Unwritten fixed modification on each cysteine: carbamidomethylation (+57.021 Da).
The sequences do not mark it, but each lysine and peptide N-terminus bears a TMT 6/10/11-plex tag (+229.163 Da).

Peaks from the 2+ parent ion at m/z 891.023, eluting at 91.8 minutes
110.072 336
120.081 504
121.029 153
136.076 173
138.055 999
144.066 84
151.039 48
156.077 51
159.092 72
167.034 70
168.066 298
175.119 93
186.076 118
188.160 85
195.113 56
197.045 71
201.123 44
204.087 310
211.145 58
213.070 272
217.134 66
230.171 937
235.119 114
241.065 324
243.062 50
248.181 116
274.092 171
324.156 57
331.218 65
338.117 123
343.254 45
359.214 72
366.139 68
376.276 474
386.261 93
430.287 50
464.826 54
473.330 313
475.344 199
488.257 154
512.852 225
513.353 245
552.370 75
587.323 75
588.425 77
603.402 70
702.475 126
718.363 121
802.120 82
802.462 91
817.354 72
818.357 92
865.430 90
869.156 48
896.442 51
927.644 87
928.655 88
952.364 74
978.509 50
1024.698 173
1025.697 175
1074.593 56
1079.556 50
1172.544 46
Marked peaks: 120.081 imm F | 230.171 intact tag | 331.218 a1 | 359.214 b1 | 376.276 y1 | 475.344 y2 | 488.257 b2 | 587.323 b3 | 603.402 y3 | 702.475 y4 | 718.363 b4 | 865.430 b5 | 978.509 b6 | 1079.556 b7
Possible identities:
- EEVMFLTVQVK (0.99)
Intensity explained: 31% | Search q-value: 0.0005 | Measured neutral mass: 1780.031 Da

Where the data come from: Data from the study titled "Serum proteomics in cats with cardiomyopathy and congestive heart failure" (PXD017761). organism=Felis catus. Sample details: material: serum. Proteins were cut into peptides with trypsin. Source instrument: Q Exactive.